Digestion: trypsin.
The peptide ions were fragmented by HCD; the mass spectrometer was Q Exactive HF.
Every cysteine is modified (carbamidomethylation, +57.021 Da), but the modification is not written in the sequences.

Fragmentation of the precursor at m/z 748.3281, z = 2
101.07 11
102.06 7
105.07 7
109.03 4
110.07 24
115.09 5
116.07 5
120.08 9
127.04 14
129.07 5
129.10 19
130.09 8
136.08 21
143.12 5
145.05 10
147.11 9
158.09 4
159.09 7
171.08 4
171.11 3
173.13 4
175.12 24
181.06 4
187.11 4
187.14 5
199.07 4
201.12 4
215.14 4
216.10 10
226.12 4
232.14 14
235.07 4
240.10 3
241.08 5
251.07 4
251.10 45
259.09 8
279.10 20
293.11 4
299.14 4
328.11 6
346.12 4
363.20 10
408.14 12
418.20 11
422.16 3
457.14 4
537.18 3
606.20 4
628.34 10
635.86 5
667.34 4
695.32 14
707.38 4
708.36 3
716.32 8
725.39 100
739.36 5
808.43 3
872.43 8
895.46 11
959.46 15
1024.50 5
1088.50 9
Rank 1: DYEQ(+0.98)SM(+15.99)PPLGEGR 99%
PTMs: deamidation on Q4 and oxidation on M6
Molecular formula: C62H94N16O25S
Explained intensity: 64%
Bond coverage: 9 of 12
Order not fixed by the main ion series: D1-Y2, P8-L9, G10-E11
Annotated peaks: 175.12: y1 | 232.14: y2 | 418.20: y4 | 628.34: y6 | 725.39: y7 | 363.20: y7^2+ | 872.43: y8 | 959.46: y9 | 1088.50: y10 | 279.10: b2 | 408.14: b3 | 537.18: b4 | 158.09: y1-17 | 707.38: y7-18 | 708.36: y7-17 | 808.43: y8-64 | 895.46: y9-64 | 1024.50: y10-64 | 606.20: b5-18 | 251.10: a2 | 716.32: precursor-64^2+ | 143.12: internal LG-28 | 171.11: internal LG | 235.07: internal SM(+15.99) | 241.08: internal EQ(+0.98)-18 | 259.09: internal EQ(+0.98) | 293.11: internal YE | 328.11: internal EQ(+0.98)S-18 | 346.12: internal EQ(+0.98)S | 422.16: internal YEQ(+0.98) | 102.06: imm(E) | 136.08: imm(Y)